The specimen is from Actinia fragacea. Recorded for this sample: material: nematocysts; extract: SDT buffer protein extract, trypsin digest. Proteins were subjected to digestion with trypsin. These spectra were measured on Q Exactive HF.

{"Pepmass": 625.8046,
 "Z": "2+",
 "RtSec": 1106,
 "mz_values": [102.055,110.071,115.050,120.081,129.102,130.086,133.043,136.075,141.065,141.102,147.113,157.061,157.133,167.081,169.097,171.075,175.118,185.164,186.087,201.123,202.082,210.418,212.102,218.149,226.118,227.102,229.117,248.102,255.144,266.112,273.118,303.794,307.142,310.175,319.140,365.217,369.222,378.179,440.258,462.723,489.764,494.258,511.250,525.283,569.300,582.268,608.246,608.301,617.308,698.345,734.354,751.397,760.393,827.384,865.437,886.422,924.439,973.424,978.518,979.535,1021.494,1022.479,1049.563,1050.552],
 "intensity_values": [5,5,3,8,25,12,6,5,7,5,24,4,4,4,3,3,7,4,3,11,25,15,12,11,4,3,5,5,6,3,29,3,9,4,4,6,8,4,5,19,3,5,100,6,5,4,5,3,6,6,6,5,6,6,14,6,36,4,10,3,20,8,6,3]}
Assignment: GTAPPEEEAPPR
Match probability: 99%
Precursor mass error: +0.6 ppm; Share of listed intensity explained: 40%; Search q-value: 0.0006; Measured neutral mass: 1249.595 Da
Explained peaks: E immonium = 102.055, b2-H2O = 141.065, y1 = 175.118, b3-H2O = 212.102, y2-NH3 = 255.144, y3 = 369.222, y4 = 440.258, y8 2+ = 462.723, y9 2+ = 511.250, y5 = 569.300, y6 = 698.345, y7 = 827.384, y8 = 924.439, y9 = 1021.494